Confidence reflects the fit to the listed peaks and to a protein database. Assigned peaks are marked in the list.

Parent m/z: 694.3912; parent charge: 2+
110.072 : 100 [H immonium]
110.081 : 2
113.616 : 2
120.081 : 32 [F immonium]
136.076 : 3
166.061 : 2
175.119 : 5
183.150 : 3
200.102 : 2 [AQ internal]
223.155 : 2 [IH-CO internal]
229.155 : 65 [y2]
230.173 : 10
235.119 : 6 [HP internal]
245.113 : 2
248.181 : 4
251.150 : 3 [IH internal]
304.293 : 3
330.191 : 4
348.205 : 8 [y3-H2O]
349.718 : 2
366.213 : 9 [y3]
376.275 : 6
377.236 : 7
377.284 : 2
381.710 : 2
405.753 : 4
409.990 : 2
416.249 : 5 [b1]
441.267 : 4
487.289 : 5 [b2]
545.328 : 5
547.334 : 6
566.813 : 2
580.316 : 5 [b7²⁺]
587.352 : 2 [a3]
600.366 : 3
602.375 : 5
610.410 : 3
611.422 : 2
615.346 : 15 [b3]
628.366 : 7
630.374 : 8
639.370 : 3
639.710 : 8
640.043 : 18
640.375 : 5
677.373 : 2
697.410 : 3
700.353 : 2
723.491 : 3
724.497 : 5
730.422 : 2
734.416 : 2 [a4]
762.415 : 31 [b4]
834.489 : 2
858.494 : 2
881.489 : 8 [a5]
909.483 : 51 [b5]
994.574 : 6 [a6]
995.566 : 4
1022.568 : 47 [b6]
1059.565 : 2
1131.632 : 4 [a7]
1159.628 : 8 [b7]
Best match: [TMT6plex]-WAQFFIHPL
Certainty: almost certain, 99%
Also possible: -
Modified residues: a TMT 6/10/11-plex tag on the N-terminus | Chemical formula: C68[13C]4H99N14[15N]O13 | Error: +2.0 ppm | Intensity explained: 71% | Bond coverage: 7 of 8 | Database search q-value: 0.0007 | Protein's organism: Rattus norvegicus | Precursor neutral mass: 1386.768 Da | Cleavage: one end was not made by the enzyme

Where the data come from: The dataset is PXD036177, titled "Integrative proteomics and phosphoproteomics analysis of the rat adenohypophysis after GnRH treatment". The sample comes from Rattus norvegicus. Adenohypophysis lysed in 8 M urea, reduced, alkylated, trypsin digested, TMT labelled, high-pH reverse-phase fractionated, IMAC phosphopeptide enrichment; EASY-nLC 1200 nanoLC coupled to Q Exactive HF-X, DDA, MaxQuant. The sample: material: adenohypophysis; multiplexed conditions: negative control and GnRH (gonadorelin) treated. Digestion enzyme: trypsin. MS2 fragmentation method: HCD.